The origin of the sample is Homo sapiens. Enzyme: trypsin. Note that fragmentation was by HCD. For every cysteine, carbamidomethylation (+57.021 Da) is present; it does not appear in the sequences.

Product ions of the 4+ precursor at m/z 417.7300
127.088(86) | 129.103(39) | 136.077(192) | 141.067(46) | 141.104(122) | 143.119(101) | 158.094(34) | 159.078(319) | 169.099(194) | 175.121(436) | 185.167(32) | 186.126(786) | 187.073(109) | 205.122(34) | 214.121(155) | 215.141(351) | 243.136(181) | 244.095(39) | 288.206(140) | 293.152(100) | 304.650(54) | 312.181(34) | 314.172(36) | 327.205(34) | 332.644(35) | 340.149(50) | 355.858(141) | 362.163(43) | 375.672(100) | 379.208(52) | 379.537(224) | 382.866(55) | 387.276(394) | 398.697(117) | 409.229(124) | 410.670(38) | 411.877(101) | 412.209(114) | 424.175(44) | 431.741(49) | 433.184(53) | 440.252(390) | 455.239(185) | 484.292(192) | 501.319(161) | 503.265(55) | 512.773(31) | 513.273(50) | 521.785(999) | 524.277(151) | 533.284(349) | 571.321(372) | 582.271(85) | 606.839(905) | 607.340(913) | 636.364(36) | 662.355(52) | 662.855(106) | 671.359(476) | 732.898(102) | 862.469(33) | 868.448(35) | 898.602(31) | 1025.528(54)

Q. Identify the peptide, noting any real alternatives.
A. NVIEAVYSRLNPHR
P(correct): 90%

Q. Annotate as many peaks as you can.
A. 521.785: y8(2+); 607.340: y10(2+)+i; 606.839: y10(2+); 186.126: a2; 671.359: y11(2+); 175.121: y1; 440.252: y7(2+); 571.321: y9(2+); 215.141: internal-IE-CO; 136.077: Y immonium; 243.136: internal-IE; 214.121: b2; 1025.528: y8-NH3; 662.355: y11-H2O(2+); 513.273: y8-NH3(2+); 431.741: y7-NH3(2+); 314.172: internal-IEA; 636.364: y5; 158.094: y1-NH3; 327.205: b3; 312.181: y2; 205.122: y3(2+); 862.469: y7-NH3